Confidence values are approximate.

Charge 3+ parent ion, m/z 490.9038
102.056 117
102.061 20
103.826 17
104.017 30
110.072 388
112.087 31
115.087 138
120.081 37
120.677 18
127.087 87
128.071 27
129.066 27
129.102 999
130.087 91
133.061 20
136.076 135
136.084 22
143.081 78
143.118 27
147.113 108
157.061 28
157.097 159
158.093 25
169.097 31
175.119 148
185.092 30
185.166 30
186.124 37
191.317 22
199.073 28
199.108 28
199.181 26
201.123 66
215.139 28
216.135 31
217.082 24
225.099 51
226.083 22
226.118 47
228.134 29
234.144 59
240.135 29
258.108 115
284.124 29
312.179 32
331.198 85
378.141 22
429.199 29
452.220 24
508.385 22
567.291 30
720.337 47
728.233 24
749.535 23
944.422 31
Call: GVAADISHC[Propionamide]NTPSK
Certainty: 70%
Other contenders: something else, 30%
Measured neutral mass: 1469.690 Da
Annotated peaks: imm(H) (110.072); int(AA-CO) (115.087); a(2) (129.102); y(1)-NH3 (130.087); int(AA) (143.081); y(1) (147.113); b(2) (157.097); int(PS) (185.092); int(TP) (199.108); int(IS) (201.123); y(2)-H2O (216.135); int(SH) (225.099); b(3) (228.134); y(2) (234.144); int(AAD) (258.108); y(3) (331.198); y(7)(2+) (429.199); y(6) (720.337); y(8) (944.422)

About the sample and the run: Proteolysis: trypsin. Fragmentation technique: HCD.